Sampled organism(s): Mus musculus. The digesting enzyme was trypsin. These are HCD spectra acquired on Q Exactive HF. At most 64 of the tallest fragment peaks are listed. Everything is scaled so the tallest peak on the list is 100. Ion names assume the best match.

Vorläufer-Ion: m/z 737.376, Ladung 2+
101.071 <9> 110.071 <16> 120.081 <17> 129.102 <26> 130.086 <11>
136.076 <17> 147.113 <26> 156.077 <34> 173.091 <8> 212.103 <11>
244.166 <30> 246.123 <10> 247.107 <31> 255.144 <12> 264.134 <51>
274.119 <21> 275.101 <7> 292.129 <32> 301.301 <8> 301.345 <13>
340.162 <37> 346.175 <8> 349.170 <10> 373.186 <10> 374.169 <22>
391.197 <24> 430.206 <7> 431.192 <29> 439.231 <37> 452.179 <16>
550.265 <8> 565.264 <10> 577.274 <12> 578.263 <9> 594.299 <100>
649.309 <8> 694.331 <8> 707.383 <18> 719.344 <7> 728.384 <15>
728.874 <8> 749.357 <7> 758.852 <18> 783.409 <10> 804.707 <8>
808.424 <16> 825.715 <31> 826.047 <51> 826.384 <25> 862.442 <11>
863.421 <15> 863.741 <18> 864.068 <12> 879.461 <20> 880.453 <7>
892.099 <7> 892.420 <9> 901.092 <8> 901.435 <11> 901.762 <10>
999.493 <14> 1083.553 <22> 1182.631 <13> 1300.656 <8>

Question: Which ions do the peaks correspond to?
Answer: 101.071 a1 | 110.071 immonium H | 120.081 immonium F | 136.076 immonium Y | 156.077 y1 | 173.091 int(AT) | 212.103 int(PN) | 255.144 y2 | 264.134 a2 | 274.119 b2-H2O | 275.101 b2-NH3 | 292.129 b2 | 340.162 int(PNQ) | 373.186 b3-H2O | 374.169 b3-NH3 | 391.197 b3 | 430.206 b4-H2O | 431.192 b4-NH3 | 439.231 int(PNQV) | 577.274 b5-H2O | 578.263 b5-NH3 | 594.299 y5 | 707.383 y6 | 749.357 b7-H2O | 808.424 y7 | 862.442 b8-H2O | 863.421 b8-NH3 | 879.461 y8 | 880.453 b8 | 1083.553 y10 | 1182.631 y11 | 1300.656 b12-H2O

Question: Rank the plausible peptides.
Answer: {"QYVGFATLPNQVH": 0.99}